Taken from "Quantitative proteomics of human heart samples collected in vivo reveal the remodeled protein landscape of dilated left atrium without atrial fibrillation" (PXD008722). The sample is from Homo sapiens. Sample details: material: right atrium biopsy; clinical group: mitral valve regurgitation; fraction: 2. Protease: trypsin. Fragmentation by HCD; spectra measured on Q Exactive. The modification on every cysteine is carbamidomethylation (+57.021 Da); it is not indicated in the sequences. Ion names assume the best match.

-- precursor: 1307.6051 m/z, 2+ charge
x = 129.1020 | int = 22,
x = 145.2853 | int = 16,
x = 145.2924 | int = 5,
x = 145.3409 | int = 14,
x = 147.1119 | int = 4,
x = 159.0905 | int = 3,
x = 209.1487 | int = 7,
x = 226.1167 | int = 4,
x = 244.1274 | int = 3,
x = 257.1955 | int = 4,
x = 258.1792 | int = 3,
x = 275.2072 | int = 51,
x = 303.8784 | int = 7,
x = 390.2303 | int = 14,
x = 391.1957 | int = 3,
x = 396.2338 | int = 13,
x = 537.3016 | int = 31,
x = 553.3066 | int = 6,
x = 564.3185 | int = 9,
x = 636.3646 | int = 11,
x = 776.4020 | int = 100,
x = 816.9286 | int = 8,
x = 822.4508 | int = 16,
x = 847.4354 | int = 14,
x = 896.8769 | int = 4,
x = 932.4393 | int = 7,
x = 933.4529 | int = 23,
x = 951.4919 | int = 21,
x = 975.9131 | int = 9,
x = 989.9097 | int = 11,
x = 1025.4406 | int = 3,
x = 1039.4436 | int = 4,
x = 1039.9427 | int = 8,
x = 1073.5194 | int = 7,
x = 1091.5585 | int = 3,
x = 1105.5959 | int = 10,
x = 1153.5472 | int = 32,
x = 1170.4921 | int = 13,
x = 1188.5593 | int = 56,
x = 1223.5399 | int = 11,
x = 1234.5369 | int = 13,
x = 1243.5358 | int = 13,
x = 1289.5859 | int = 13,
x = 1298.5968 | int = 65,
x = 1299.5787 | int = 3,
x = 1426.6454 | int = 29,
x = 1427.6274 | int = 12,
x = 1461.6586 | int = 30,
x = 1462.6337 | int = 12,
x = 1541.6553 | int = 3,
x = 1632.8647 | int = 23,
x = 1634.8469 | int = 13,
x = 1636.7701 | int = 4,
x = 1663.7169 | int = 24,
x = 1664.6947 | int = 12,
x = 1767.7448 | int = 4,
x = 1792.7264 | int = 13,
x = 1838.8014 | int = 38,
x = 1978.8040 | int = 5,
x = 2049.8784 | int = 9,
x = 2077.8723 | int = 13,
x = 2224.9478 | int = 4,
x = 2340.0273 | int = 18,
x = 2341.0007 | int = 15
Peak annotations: 147.11 (y(1) +K), 275.21 (y(2) +K), 390.23 (y(3) +D), 537.30 (y(4) +F), 636.36 (y(5) +V), 822.45 (y(6) +W), 951.49 (y(7) +E), 1153.55 (y(9) +SD), 1426.65 (y(12) +TGD), 1541.66 (y(13) +D), 1767.74 (y(15) +PE), 1838.80 (y(16) +A), 1223.54 (y(22)^2+), 396.23 (b(4)), 564.32 (b(6) +PA), 776.40 (b(8) +PD), 847.44 (b(9) +A), 1073.52 (b(11) +PE), 1188.56 (b(12) +D), 1289.59 (b(13) +T), 1461.66 (b(15) +GD), 1663.72 (b(17) +SD), 1792.73 (b(18) +E), 896.88 (b(18)^2+), 1978.80 (b(19) +W), 989.91 (b(19)^2+), 2077.87 (b(20) +V), 1039.44 (b(20)^2+), 2224.95 (b(21) +F), 2340.03 (b(22) +D), 1170.49 (b(22)^2+), 1234.54 (b(23)^2+ +K), 129.10 (y(1)-18), 257.20 (y(2)-18), 258.18 (y(2)-17), 1298.60 (prec-18^2+), 244.13 (internal DK), 391.20 (internal FDK), 159.09 (immonium W), 1039.94 (b(20)^2+ iso1)
Leading candidate: APARPAPDAPEDTGDSDEWVFDKK - highly likely
Modified residues: none; Molecular formula: C114H168N30O41; Theoretical neutral mass: 2613.1983 Da; Precursor error: -1.0 ppm; Protein match: Myosin-binding protein C, cardiac-type (MYBPC3, Q14896); Organism: Homo sapiens; Neutral mass: 2613.196 Da; Order not fixed by the main ion series: A1-P2, A3-R4, P5-A6, P7-D8, P10-E11, G14-D15, S16-D17